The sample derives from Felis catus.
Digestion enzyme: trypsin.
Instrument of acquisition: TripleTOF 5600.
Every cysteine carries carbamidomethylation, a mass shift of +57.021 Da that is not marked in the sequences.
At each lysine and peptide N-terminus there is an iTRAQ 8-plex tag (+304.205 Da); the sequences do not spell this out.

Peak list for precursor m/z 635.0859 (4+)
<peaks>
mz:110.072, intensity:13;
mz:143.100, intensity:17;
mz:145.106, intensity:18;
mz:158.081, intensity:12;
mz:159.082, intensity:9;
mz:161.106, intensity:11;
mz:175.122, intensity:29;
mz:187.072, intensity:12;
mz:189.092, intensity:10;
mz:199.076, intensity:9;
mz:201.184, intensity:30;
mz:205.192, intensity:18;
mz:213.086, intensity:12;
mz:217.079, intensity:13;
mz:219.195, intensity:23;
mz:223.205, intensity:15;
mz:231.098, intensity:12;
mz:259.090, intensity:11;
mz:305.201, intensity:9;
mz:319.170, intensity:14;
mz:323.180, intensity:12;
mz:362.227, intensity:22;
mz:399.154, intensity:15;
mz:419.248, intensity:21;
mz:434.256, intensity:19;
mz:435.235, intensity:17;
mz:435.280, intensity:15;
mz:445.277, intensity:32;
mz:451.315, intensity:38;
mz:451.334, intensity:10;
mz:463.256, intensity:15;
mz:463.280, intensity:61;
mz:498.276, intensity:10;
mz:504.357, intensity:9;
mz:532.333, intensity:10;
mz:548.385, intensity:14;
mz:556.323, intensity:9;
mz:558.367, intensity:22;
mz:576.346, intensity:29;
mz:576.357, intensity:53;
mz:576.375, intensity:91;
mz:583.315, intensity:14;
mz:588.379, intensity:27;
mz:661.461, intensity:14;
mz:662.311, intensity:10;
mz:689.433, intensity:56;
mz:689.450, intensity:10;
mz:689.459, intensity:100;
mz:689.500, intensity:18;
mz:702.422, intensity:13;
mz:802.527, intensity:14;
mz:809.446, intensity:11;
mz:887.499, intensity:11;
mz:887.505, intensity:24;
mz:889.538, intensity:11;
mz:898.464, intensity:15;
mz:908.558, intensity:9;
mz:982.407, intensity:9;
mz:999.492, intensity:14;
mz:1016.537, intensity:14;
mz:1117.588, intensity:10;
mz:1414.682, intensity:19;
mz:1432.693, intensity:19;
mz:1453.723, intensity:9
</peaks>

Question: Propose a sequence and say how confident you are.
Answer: {"GTILISSEEGETEANNHK": "99%"}

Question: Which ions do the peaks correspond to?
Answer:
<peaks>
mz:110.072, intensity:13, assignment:imm H;
mz:143.100, intensity:17, assignment:n/a;
mz:145.106, intensity:18, assignment:n/a;
mz:158.081, intensity:12, assignment:n/a;
mz:159.082, intensity:9, assignment:n/a;
mz:161.106, intensity:11, assignment:n/a;
mz:175.122, intensity:29, assignment:n/a;
mz:187.072, intensity:12, assignment:n/a;
mz:189.092, intensity:10, assignment:n/a;
mz:199.076, intensity:9, assignment:n/a;
mz:201.184, intensity:30, assignment:n/a;
mz:205.192, intensity:18, assignment:n/a;
mz:213.086, intensity:12, assignment:n/a;
mz:217.079, intensity:13, assignment:n/a;
mz:219.195, intensity:23, assignment:n/a;
mz:223.205, intensity:15, assignment:n/a;
mz:231.098, intensity:12, assignment:n/a;
mz:259.090, intensity:11, assignment:n/a;
mz:305.201, intensity:9, assignment:n/a;
mz:319.170, intensity:14, assignment:n/a;
mz:323.180, intensity:12, assignment:n/a;
mz:362.227, intensity:22, assignment:n/a;
mz:399.154, intensity:15, assignment:n/a;
mz:419.248, intensity:21, assignment:n/a;
mz:434.256, intensity:19, assignment:n/a;
mz:435.235, intensity:17, assignment:n/a;
mz:435.280, intensity:15, assignment:a2;
mz:445.277, intensity:32, assignment:b2-H2O;
mz:451.315, intensity:38, assignment:y1;
mz:451.334, intensity:10, assignment:n/a;
mz:463.256, intensity:15, assignment:n/a;
mz:463.280, intensity:61, assignment:b2;
mz:498.276, intensity:10, assignment:n/a;
mz:504.357, intensity:9, assignment:n/a;
mz:532.333, intensity:10, assignment:n/a;
mz:548.385, intensity:14, assignment:n/a;
mz:556.323, intensity:9, assignment:n/a;
mz:558.367, intensity:22, assignment:n/a;
mz:576.346, intensity:29, assignment:n/a;
mz:576.357, intensity:53, assignment:b3;
mz:576.375, intensity:91, assignment:n/a;
mz:583.315, intensity:14, assignment:n/a;
mz:588.379, intensity:27, assignment:y2;
mz:661.461, intensity:14, assignment:n/a;
mz:662.311, intensity:10, assignment:n/a;
mz:689.433, intensity:56, assignment:n/a;
mz:689.450, intensity:10, assignment:b4;
mz:689.459, intensity:100, assignment:n/a;
mz:689.500, intensity:18, assignment:n/a;
mz:702.422, intensity:13, assignment:y3;
mz:802.527, intensity:14, assignment:b5;
mz:809.446, intensity:11, assignment:n/a;
mz:887.499, intensity:11, assignment:y5;
mz:887.505, intensity:24, assignment:n/a;
mz:889.538, intensity:11, assignment:n/a;
mz:898.464, intensity:15, assignment:n/a;
mz:908.558, intensity:9, assignment:n/a;
mz:982.407, intensity:9, assignment:n/a;
mz:999.492, intensity:14, assignment:n/a;
mz:1016.537, intensity:14, assignment:y6;
mz:1117.588, intensity:10, assignment:y7;
mz:1414.682, intensity:19, assignment:y10-H2O;
mz:1432.693, intensity:19, assignment:y10;
mz:1453.723, intensity:9, assignment:n/a
</peaks>

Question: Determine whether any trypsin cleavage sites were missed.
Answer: The peptide contains none.

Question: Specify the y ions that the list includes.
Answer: y1, y2, y3, y5, y6, y7 and y10.

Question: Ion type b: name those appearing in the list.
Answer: b2, b3, b4 and b5.